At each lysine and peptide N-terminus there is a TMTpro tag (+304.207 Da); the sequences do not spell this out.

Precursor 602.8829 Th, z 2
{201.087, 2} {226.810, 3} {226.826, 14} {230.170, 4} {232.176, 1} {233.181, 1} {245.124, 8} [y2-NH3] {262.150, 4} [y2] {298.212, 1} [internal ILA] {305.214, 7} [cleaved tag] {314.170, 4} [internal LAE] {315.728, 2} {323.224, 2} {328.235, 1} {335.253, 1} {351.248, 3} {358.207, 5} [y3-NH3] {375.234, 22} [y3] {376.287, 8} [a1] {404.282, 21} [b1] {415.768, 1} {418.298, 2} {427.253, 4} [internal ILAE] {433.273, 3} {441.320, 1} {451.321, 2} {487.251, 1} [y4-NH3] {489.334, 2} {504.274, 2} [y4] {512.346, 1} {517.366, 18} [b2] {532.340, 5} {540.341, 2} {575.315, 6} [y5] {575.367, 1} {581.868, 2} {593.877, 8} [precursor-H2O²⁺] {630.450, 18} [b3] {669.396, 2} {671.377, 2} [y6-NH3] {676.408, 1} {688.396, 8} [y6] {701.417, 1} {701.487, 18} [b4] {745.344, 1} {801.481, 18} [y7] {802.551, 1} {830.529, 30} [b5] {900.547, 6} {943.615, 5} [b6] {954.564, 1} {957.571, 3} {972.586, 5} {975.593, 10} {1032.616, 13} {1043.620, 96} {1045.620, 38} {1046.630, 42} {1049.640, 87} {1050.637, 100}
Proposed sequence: VILAELSR
Match confidence: 0.99
Could also be: none found
Modified residues: only the fixed ones
Elemental formula: C48[13C]7H98N12[15N]2O15
Precursor mass error: +0.1 ppm
Bonds covered: 6 of 7
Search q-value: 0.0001
Neutral mass: 1203.751 Da
Order taken from the database: S7-R8

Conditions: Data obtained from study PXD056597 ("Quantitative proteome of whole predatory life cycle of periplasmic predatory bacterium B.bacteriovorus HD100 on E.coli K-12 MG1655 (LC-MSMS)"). Sample: Bdellovibrio bacteriovorus HD100. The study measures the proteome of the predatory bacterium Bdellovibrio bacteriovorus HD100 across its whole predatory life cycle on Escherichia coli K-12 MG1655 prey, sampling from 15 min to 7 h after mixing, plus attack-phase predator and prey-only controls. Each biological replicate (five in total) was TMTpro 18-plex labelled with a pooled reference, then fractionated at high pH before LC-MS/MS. Sample conditions: strain: HD100 and K-12 MG1655; material: cell pellet; genotype: wild type; medium: Ca/HEPES buffer. The protease here was trypsin. Instrument used: Orbitrap Fusion Lumos.